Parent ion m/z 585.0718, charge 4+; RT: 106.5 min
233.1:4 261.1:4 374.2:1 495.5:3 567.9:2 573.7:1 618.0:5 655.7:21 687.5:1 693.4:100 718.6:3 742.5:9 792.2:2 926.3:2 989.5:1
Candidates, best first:
  LFILDYHDAFIPYLNKINK - 99%
Mods: none | Molecular formula: C114H169N25O28 | Precursor mass error: +0.5 ppm | Matched intensity: 90% | Measured neutral mass: 2336.258 Da | Residues the ladder does not order: F2-L4, D5-H7, D8-I11, P12-K19
Fragment ions: a2+ at 233.1, y8++ at 495.5, y16+++ or b16+++ at 655.7, y17+++ or b17+++ at 693.4, y12++ at 718.6, y18+++ at 742.5, y15++ at 926.3, y8+ at 989.5

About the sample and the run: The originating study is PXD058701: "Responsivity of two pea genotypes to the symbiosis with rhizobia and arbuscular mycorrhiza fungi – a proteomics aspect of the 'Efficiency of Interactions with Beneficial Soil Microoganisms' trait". The sample material stems from Lathyrus oleraceus. Conditions of this sample: strain: k-3358 (low responsive); material: root; treatment: non-inoculated control; time: 4 weeks growth; medium: non-sterile soil. Enzyme: trypsin. Spectra were acquired by CID fragmentation; the instrument was LTQ Orbitrap. MS2 resolution: low (0.5 m/z tolerance).